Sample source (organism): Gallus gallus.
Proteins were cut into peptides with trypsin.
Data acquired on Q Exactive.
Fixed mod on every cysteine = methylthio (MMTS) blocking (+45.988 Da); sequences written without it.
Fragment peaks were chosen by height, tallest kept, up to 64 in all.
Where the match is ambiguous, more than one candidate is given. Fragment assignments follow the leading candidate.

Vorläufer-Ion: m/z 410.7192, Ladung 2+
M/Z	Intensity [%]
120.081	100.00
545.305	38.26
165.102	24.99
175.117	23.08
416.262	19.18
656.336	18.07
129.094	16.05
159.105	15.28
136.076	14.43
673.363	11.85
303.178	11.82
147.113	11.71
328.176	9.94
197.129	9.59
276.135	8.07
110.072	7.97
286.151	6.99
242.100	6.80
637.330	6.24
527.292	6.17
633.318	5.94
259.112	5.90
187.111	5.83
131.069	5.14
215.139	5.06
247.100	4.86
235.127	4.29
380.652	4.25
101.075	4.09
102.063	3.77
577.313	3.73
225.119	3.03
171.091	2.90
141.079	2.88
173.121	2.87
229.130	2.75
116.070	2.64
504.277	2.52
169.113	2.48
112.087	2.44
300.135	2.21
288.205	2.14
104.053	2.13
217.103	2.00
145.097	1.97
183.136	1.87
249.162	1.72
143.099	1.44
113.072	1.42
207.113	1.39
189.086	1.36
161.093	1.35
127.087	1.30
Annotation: 175.117 is y1, 303.178 is y3, 416.262 is y4, 545.305 is y5, 673.363 is y6, 276.135 is b2, 229.130 is y2-NH3, 286.151 is y3-NH3, 527.292 is y5-H2O, 656.336 is y6-NH3, 328.176 is y6-H2O++, 112.087 is immonium R-NH3, 120.081 is immonium F
Sequences that fit:
#1 FQELGAR	0.99
Modified residues: none; Precursor error: -0.1 ppm; Matched intensity: 55%; Backbone bonds with an ion: 5 of 6; Measured neutral mass: 819.424 Da